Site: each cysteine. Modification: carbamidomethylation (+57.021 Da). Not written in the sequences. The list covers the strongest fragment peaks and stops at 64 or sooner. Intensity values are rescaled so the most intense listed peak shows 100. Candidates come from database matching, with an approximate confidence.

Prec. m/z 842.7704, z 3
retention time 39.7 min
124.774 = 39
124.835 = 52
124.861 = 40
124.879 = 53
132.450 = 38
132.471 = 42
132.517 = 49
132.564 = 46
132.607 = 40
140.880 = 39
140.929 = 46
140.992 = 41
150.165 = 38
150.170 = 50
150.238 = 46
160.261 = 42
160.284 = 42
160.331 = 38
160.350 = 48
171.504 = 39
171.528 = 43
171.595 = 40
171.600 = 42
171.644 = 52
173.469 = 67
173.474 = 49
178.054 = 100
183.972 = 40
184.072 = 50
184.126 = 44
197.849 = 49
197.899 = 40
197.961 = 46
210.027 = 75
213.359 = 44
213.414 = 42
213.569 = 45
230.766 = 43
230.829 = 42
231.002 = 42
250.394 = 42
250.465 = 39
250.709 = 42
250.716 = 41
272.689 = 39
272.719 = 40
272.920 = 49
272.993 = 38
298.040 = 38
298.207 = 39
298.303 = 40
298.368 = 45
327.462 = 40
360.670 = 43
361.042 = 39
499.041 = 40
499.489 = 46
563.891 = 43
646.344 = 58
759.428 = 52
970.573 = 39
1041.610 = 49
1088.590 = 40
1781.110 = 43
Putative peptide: WIDDNSPTLPVSLESLLAEAVEK (uncertain)
Identified fragments: 646.344 (y6) | 759.428 (y7) | 1088.590 (y10)

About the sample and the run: Organism(s): Candidatus Kuenenia stuttgartensis. Proteins were cut into peptides with trypsin. For these measurements the instrument was Orbitrap Fusion and fragmentation was done by HCD.